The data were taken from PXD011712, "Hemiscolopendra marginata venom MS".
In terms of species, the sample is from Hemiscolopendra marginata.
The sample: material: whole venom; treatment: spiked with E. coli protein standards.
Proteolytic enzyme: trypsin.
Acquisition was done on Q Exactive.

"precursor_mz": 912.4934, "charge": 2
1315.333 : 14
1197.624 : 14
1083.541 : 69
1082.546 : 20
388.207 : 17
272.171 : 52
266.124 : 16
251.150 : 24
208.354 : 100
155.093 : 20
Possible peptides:
#1 LHHQLIPNEIEVEPR - 90%
PTMs: none
Chemical formula: C81H130N24O24
Error: +1.8 ppm
Intensity explained: 33%
Bond coverage: 4 of 14
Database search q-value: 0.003
Precursor neutral mass: 1822.972 Da
Interpreted peaks: 272.171 (y2); 251.150 (b2); 1082.546 (y9); 388.207 (b3)